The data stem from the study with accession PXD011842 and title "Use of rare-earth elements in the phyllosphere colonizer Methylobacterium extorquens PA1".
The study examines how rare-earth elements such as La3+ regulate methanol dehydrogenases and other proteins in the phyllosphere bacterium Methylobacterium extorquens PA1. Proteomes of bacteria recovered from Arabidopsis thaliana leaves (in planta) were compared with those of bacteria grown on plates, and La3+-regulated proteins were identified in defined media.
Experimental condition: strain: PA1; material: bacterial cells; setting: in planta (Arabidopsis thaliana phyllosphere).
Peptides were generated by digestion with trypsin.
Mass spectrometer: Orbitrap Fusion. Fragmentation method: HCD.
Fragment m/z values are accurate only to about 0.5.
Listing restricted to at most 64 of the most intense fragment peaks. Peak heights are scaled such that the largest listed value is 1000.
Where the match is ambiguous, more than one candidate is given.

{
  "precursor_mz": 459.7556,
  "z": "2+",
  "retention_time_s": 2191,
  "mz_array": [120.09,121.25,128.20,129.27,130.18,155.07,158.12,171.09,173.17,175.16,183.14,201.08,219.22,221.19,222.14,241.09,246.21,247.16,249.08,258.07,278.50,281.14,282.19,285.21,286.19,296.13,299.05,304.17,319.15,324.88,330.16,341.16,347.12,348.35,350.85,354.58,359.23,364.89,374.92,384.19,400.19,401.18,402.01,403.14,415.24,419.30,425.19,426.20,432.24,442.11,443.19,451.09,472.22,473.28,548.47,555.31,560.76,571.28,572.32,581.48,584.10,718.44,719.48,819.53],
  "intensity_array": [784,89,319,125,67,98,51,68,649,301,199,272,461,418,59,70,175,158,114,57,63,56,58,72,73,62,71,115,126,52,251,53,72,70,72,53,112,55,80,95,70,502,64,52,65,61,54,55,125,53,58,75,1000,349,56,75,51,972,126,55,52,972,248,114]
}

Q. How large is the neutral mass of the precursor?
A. 917.497 Da, calculated as (m/z − 1.00728) × 2.

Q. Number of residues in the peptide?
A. Peptide length = 8 residues.

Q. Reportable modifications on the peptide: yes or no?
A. The answer is no.

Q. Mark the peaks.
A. 120.09 [F immonium], 158.12 [y1-NH3], 173.17 [a2], 175.16 [y1], 183.14 [b2-H2O], 201.08 [b2], 304.17 [y2], 330.16 [b3-H2O], 384.19 [y3-NH3], 401.18 [y3], 402.01 [y3 isotope], 419.30 [a4], 472.22 [y4], 473.28 [y4 isotope], 571.28 [y5], 572.32 [y5 isotope], 718.44 [y6], 719.48 [y6 isotope], 819.53 [y7]

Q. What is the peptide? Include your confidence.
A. VTFVAPER [0.99]

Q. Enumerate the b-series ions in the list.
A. b2.

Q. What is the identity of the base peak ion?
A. It is y4 at m/z 472.22: the last 4 residues (APER), charge 1+.

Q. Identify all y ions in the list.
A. y1, y2, y3, y4, y5, y6 and y7.